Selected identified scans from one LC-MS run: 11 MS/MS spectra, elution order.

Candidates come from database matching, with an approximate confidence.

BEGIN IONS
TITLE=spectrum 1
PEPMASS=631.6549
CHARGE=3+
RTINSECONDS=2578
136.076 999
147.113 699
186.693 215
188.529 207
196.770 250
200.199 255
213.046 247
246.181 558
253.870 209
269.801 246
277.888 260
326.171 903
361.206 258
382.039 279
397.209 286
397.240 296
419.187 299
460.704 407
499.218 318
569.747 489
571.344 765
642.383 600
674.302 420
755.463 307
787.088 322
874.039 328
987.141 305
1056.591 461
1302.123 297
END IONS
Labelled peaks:
* 136.076 = Imm-Y
* 147.113 = y1
* 246.181 = y2
* 326.171 = internal-PID
* 361.206 = y3
* 397.209 = internal-APID
* 419.187 = b8++
* 460.704 = b9-H2O++
* 569.747 = b11++
* 571.344 = y5
* 642.383 = y6
* 674.302 = b7
* 755.463 = y7
* 1056.591 = y10
Putative IDs:
1) AAHEAGHYTAEIAPIDVK [90%]
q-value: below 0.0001
Species: Dicentrarchus labrax
Precursor neutral mass: 1891.943 Da

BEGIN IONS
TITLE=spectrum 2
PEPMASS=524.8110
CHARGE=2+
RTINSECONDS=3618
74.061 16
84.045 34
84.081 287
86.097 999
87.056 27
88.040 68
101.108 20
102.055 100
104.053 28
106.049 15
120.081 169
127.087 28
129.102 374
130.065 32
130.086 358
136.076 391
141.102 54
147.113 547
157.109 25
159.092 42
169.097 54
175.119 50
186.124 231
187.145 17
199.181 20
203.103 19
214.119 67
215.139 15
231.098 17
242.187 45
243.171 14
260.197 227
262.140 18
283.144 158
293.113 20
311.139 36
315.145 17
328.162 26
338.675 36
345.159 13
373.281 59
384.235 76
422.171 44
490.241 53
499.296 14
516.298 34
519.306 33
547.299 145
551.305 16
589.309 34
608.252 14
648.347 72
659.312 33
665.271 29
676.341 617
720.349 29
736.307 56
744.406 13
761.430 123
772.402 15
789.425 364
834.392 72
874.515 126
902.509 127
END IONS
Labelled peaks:
* 84.045 = Imm-E-H2O
* 84.081 = Imm-K-NH3
* 86.097 = Imm-L/I
* 101.108 = Imm-K
* 102.055 = Imm-E
* 129.102 = y1-H2O
* 130.086 = y1-NH3
* 136.076 = Imm-Y
* 147.113 = y1
* 242.187 = y2-H2O
* 243.171 = y2-NH3
* 260.197 = y2
* 293.113 = internal-YE
* 338.675 = b6++
* 373.281 = y3
* 384.235 = b4
* 516.298 = parent-NH3++
* 519.306 = a5
* 547.299 = b5
* 648.347 = a6
* 659.312 = b6-NH3
* 676.341 = b6
* 761.430 = a7
* 772.402 = b7-NH3
* 789.425 = b7
* 874.515 = a8
* 902.509 = b8
Putative IDs:
1) RGGLYELLK [99%]
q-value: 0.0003
Species: Dicentrarchus labrax
Precursor neutral mass: 1047.607 Da
Likely also present: YFAGWC(+57.02)DK (2+, m/z 523.72): y2 262.140, b2 311.139, y3 422.171, y4 608.252, y5 665.271, y6 736.307

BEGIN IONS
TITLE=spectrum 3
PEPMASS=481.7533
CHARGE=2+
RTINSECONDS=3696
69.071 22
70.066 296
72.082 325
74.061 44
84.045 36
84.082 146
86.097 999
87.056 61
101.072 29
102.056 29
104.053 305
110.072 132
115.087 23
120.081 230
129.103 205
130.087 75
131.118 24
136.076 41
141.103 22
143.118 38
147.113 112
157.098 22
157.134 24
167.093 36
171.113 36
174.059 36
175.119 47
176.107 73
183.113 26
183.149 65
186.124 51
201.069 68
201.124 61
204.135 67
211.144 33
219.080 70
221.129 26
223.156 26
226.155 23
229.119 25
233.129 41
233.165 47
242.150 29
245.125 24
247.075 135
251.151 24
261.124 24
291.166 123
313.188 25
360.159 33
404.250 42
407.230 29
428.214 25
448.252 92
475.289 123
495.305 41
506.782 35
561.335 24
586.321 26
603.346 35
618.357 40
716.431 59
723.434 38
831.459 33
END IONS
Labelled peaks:
* 84.045 = Imm-Q-NH3
* 84.082 = Imm-K-NH3
* 86.097 = Imm-L/I
* 101.072 = Imm-Q
* 104.053 = Imm-M
* 129.103 = y1-H2O
* 130.087 = y1-NH3
* 147.113 = y1
* 183.113 = internal-LS-H2O
* 186.124 = y2-H2O
* 201.124 = internal-LS
* 204.135 = y2
* 219.080 = a2
* 229.119 = internal-DL
* 242.150 = internal-LQ
* 247.075 = b2
* 291.166 = y3
* 313.188 = internal-LQA
* 360.159 = b3
* 404.250 = y4
* 407.230 = y8-H2O++
* 428.214 = internal-DLQA
* 475.289 = y5
* 586.321 = y6-NH3
* 603.346 = y6
* 716.431 = y7
* 831.459 = y8
Putative IDs:
1) MDLQALSGK [99%]
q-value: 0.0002
Precursor neutral mass: 961.492 Da

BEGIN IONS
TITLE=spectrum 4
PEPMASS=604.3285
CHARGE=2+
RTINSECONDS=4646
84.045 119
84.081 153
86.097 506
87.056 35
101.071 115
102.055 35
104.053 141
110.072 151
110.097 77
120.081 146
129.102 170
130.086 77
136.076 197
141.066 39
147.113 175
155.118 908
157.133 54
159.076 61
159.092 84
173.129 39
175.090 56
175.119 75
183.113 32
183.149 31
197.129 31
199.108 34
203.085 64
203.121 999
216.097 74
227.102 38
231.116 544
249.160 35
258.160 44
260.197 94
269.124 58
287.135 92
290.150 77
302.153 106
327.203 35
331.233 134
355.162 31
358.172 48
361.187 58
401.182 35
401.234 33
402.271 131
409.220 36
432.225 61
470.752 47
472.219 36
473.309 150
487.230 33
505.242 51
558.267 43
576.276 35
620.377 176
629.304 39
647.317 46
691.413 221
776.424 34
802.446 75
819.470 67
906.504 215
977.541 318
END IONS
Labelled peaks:
* 84.045 = Imm-Q-NH3
* 84.081 = Imm-K-NH3
* 86.097 = Imm-L/I
* 101.071 = Imm-Q
* 104.053 = Imm-M
* 120.081 = Imm-F
* 129.102 = y1-H2O
* 130.086 = y1-NH3
* 141.066 = internal-AS-H2O
* 147.113 = y1
* 159.076 = internal-AS
* 175.090 = internal-MA-CO
* 203.085 = internal-MA
* 203.121 = a2
* 216.097 = internal-SQ
* 231.116 = b2
* 260.197 = y2
* 269.124 = internal-ASQ-H2O
* 287.135 = internal-ASQ
* 290.150 = internal-AFA
* 302.153 = b3
* 327.203 = internal-AAAL
* 331.233 = y3
* 358.172 = internal-ASQA
* 361.187 = internal-AFAA
* 402.271 = y4
* 473.309 = y5
* 620.377 = y6
* 691.413 = y7
* 802.446 = y8-NH3
* 819.470 = y8
* 906.504 = y9
* 977.541 = y10
Putative IDs:
1) VMASQAFAAALK [99%]
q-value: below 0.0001
Species: Dicentrarchus labrax
Precursor neutral mass: 1206.642 Da

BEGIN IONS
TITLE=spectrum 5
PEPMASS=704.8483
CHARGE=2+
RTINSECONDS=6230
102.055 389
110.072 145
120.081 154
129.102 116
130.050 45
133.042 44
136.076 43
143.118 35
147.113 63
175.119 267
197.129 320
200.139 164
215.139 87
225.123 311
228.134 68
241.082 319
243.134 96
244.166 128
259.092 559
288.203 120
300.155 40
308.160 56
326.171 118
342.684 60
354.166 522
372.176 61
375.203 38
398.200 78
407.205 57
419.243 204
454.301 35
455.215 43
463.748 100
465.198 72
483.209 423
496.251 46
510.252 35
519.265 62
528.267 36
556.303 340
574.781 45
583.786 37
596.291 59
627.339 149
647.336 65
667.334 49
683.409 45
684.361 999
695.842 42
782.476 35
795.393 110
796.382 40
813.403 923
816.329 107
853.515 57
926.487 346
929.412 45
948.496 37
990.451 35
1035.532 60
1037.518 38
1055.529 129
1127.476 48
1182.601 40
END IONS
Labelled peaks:
* 102.055 = Imm-E
* 110.072 = Imm-H
* 175.119 = y1
* 197.129 = a2
* 215.139 = internal-LE-CO
* 225.123 = b2
* 241.082 = internal-EE-H2O
* 243.134 = internal-LE
* 259.092 = internal-EE
* 288.203 = y2
* 300.155 = internal-LEG
* 326.171 = a3
* 342.684 = y6++
* 354.166 = b3
* 372.176 = internal-LEE
* 398.200 = y7-H2O++
* 407.205 = y7++
* 419.243 = y3
* 455.215 = a4
* 463.748 = y8++
* 465.198 = b4-H2O
* 483.209 = b4
* 519.265 = y9-H2O++
* 528.267 = y9++
* 556.303 = y4
* 583.786 = y10-H2O++
* 596.291 = b5
* 627.339 = y5
* 667.334 = y6-NH3
* 684.361 = y6
* 695.842 = parent-H2O++
* 795.393 = y7-H2O
* 796.382 = y7-NH3
* 813.403 = y7
* 926.487 = y8
* 990.451 = b9
* 1037.518 = y9-H2O
* 1055.529 = y9
Putative IDs:
1) (-17.03)-QLEELEGAHMLR [99%]
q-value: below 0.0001
Species: Dicentrarchus labrax
Precursor neutral mass: 1407.682 Da

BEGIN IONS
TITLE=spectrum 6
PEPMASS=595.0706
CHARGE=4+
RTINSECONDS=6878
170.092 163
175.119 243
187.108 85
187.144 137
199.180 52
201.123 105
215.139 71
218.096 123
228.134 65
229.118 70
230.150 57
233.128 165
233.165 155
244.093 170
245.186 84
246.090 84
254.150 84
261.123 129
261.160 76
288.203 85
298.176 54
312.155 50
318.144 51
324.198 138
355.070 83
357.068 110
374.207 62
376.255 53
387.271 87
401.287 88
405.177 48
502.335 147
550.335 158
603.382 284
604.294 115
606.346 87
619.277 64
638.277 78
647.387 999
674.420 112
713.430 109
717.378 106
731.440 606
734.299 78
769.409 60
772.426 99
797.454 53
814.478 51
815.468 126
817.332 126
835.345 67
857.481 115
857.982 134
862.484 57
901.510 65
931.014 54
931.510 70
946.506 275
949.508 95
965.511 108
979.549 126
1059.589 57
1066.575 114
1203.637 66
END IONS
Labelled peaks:
* 218.096 = a2
* 246.090 = b2
* 376.255 = y3
* 606.346 = y5
* 769.409 = y6
* 772.426 = y14++
* 857.481 = y16++
* 857.982 = y16++ isotope
* 931.014 = y17++
* 931.510 = y17++ isotope
* 979.549 = y8
* 1066.575 = y9
* 1203.637 = y10
Putative IDs:
1) NMGTLFGLGLGLHSPLYTETKK [90%]
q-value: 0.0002
Precursor neutral mass: 2376.253 Da

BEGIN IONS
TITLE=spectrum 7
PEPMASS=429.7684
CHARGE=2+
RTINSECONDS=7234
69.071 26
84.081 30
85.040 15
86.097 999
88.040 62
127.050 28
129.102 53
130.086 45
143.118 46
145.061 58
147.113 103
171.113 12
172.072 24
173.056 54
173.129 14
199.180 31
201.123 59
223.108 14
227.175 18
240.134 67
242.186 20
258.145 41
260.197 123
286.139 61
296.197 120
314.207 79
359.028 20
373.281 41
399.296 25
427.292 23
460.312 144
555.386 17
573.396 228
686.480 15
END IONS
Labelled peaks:
* 84.081 = Imm-K-NH3
* 86.097 = Imm-L/I
* 88.040 = a1
* 129.102 = y1-H2O
* 130.086 = y1-NH3
* 143.118 = internal-GI-CO
* 145.061 = a2
* 147.113 = y1
* 171.113 = internal-GI
* 173.056 = b2
* 173.129 = internal-LS-CO
* 199.180 = internal-IL-CO
* 201.123 = internal-LS
* 227.175 = internal-IL
* 242.186 = y2-H2O
* 258.145 = a3
* 260.197 = y2
* 286.139 = b3
* 296.197 = internal-ILS-H2O
* 314.207 = internal-ILS
* 373.281 = y3
* 427.292 = internal-ILSL
* 460.312 = y4
* 555.386 = y5-H2O
* 573.396 = y5
* 686.480 = y6
Putative IDs:
1) DGILSLLK [99%]
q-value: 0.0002
Species: Dicentrarchus labrax
Precursor neutral mass: 857.522 Da

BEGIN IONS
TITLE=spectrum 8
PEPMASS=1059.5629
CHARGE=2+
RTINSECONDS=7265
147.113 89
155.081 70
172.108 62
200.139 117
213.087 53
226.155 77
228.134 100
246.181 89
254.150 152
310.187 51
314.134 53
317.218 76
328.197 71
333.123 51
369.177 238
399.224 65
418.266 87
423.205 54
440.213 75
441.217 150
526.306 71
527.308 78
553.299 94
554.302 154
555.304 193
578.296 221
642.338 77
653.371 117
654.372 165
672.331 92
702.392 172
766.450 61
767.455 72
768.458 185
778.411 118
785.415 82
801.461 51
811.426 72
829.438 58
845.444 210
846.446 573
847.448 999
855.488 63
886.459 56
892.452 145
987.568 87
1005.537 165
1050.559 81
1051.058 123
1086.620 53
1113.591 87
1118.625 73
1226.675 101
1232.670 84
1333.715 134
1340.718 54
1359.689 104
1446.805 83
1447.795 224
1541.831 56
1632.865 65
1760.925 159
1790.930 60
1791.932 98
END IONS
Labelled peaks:
* 147.113 = y1
* 200.139 = b2
* 246.181 = y2
* 310.187 = b3-H2O
* 317.218 = y3
* 328.197 = b3
* 333.123 = internal-C(+57.02)TA
* 418.266 = y4
* 578.296 = y5
* 672.331 = b7
* 778.411 = y7
* 785.415 = b8
* 886.459 = b9
* 892.452 = y8
* 1005.537 = y9
* 1050.559 = parent-H2O++
* 1051.058 = parent-NH3++
* 1113.591 = b11
* 1118.625 = y10
* 1226.675 = b12
* 1232.670 = y11
* 1333.715 = y12
* 1340.718 = b13
* 1446.805 = y13
* 1632.865 = y15
* 1790.930 = y17
* 1791.932 = y17 isotope
Putative IDs:
1) KAQGTGELTNLLNSIC(+57.02)TAVK [99%]
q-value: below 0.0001
Species: Dicentrarchus labrax
Precursor neutral mass: 2117.111 Da

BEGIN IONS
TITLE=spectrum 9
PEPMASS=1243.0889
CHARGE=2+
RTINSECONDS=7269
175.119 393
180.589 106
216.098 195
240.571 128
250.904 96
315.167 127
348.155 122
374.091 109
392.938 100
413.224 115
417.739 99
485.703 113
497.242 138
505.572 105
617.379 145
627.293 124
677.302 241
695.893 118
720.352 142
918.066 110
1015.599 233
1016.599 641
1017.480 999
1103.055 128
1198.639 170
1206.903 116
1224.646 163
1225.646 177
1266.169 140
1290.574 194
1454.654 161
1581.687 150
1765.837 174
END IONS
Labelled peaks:
* 175.119 = y1
* 216.098 = b2
* 315.167 = b3
* 677.302 = y5
* 720.352 = b6
* 1017.480 = y8
* 1290.574 = y11
* 1581.687 = y13
* 1765.837 = y15
Putative IDs:
1) TNVLYELAQYASDPKDQENMR [90%]
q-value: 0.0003
Precursor neutral mass: 2484.163 Da

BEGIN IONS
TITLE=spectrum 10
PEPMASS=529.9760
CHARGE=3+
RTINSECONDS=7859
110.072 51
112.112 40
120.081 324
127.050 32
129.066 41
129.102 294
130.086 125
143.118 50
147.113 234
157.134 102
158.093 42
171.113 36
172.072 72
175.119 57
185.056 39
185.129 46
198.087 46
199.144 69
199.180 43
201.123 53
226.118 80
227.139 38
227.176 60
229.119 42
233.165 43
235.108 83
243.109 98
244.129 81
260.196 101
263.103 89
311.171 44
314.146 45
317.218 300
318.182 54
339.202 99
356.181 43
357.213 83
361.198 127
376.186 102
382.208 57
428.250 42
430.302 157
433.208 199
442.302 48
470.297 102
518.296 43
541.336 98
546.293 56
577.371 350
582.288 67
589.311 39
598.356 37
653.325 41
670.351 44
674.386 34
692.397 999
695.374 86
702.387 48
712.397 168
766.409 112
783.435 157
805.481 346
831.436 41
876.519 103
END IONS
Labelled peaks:
* 120.081 = Imm-F
* 129.066 = internal-AG
* 129.102 = y1-H2O
* 130.086 = y1-NH3
* 143.118 = internal-LG-CO
* 147.113 = y1
* 157.134 = internal-LA-CO
* 171.113 = internal-LG
* 172.072 = internal-GN
* 185.129 = internal-LA
* 199.180 = internal-LL-CO
* 201.123 = internal-LD-CO
* 226.118 = b2-H2O
* 227.139 = b4-NH3++
* 227.176 = internal-LL
* 229.119 = internal-LD
* 235.108 = internal-DF-CO
* 243.109 = internal-AGN
* 244.129 = b2
* 260.196 = y2
* 263.103 = internal-DF
* 314.146 = internal-AGNA
* 317.218 = y3
* 318.182 = internal-FLG
* 339.202 = b3-H2O
* 357.213 = b3
* 376.186 = internal-LDF
* 430.302 = y4
* 433.208 = internal-DFLG
* 442.302 = a4
* 470.297 = b4
* 541.336 = b5
* 577.371 = y5
* 598.356 = b6
* 674.386 = y6-H2O
* 692.397 = y6
* 695.374 = b7-NH3
* 712.397 = b7
* 766.409 = b8-NH3
* 783.435 = b8
* 805.481 = y7
* 876.519 = y8
Putative IDs:
1) DKLLAGNALDFLGLK [99%]
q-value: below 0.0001
Species: Dicentrarchus labrax
Precursor neutral mass: 1586.906 Da

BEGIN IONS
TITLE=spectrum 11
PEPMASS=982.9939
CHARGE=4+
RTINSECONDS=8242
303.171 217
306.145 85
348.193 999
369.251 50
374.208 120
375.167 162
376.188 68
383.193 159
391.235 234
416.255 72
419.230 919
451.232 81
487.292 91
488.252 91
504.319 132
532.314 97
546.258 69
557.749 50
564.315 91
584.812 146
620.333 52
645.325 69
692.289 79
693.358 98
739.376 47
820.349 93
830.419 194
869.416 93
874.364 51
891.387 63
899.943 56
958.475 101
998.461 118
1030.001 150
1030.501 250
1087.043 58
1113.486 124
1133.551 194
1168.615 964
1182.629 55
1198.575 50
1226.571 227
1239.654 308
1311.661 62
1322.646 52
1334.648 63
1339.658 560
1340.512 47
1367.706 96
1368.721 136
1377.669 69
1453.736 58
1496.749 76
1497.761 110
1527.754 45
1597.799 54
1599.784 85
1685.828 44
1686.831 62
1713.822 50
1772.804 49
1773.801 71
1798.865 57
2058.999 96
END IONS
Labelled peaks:
* 348.193 = b3
* 374.208 = internal-LPY
* 375.167 = internal-PYN
* 383.193 = internal-PGLD
* 391.235 = a4
* 419.230 = b4
* 451.232 = y3
* 487.292 = internal-ILPY
* 488.252 = internal-LPYN
* 504.319 = a5
* 532.314 = b5
* 546.258 = internal-PGLDY
* 564.315 = y4
* 584.812 = y9++
* 620.333 = y10++
* 645.325 = internal-PGLDYV
* 692.289 = internal-PYNSTE
* 693.358 = y5
* 830.419 = y6
* 899.943 = y15++
* 958.475 = y7
* 1030.001 = y17++
* 1030.501 = y17++ isotope
* 1168.615 = y9
* 1239.654 = y10
* 1367.706 = y11
* 1368.721 = y11 isotope
* 1496.749 = y12
* 1497.761 = y12 isotope
* 1597.799 = y13
* 1798.865 = y15
* 2058.999 = y17
Putative IDs:
1) ALYAIPGLDYVSHEDILPYNSTEQAPIQHELFER [90%]
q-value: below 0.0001
Species: Dicentrarchus labrax
Precursor neutral mass: 3927.946 Da

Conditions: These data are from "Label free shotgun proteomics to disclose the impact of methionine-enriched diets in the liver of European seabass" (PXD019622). Species sampled: Dicentrarchus labrax. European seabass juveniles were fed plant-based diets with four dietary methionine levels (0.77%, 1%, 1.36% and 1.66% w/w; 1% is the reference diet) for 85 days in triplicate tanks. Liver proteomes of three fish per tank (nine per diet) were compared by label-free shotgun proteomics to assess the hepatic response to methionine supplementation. Cleavage enzyme: trypsin. MS/MS acquired on Q Exactive.